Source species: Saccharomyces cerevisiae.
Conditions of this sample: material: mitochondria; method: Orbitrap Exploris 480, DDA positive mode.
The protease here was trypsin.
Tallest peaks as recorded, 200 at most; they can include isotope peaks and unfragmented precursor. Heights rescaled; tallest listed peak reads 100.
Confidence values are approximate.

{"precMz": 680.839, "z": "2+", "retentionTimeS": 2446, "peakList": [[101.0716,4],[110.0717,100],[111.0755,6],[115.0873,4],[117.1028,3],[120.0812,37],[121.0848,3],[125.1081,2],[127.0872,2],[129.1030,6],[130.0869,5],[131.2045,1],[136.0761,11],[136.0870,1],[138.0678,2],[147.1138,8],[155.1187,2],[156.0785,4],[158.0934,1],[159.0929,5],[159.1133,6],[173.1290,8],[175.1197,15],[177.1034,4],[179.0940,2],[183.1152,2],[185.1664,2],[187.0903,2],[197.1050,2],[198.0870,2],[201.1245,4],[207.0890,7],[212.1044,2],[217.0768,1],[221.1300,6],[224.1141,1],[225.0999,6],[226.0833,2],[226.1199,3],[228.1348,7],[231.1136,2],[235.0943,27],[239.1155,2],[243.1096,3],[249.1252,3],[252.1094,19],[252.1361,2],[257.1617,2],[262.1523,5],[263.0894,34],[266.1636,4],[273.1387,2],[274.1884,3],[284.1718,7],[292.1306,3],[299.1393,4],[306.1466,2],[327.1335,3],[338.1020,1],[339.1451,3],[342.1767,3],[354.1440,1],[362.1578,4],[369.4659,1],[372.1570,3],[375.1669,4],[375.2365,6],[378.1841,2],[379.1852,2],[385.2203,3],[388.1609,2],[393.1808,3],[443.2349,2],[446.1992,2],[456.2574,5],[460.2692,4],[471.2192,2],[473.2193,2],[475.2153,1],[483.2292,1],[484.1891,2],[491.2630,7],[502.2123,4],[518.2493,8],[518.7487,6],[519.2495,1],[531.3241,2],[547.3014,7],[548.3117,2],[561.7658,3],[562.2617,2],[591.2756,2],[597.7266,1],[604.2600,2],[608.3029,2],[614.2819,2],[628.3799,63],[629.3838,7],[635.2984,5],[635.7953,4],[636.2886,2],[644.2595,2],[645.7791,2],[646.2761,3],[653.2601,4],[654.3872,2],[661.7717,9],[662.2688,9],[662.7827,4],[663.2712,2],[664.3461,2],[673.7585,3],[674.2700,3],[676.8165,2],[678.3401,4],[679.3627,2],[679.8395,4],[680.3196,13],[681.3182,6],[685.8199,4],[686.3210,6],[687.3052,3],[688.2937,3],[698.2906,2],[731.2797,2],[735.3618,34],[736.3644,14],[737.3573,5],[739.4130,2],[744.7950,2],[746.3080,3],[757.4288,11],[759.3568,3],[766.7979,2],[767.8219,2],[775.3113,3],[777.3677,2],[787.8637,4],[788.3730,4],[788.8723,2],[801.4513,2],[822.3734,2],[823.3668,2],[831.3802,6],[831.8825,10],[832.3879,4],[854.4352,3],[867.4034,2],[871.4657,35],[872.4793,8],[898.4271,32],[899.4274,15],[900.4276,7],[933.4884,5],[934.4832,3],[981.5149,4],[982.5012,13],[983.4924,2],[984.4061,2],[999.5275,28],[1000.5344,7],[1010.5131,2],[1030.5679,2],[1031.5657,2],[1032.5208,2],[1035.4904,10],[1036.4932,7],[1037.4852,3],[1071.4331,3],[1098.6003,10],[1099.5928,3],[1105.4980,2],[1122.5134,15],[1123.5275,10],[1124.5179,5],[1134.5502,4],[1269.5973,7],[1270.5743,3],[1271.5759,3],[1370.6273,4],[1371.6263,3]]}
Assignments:
- 175.1197: y1
- 262.1523: y2
- 375.2365: y3
- 531.3241: y5
- 628.3799: y6
- 757.4288: y7
- 871.4657: y8
- 999.5275: y9
- 1098.6003: y10
- 263.0894: b2
- 362.1578: b3
- 604.2600: b5
- 158.0934: y1-NH3
- 739.4130: y7-H2O
- 854.4352: y8-NH3
- 981.5149: y9-H2O
- 982.5012: y9-NH3
- 491.2630: y9-H2O²⁺
- 235.0943: a2
- 342.1767: internal VQN
- 471.2192: internal VQNE
- 101.0716: immonium Q
- 629.3838: y6 13C
- 1000.5344: y9 13C
Candidates: {"C(mmts)LVQNEPGVLSR": "near certain, 99%"}
Mods: methylthio (MMTS) blocking on C1
Formula: C56H97N17O18S2
Species: Saccharomyces cerevisiae
Observed mass: 1359.663 Da
Specificity: one end was not made by the enzyme
Order not shown by the fragments: C1-L2, G8-V9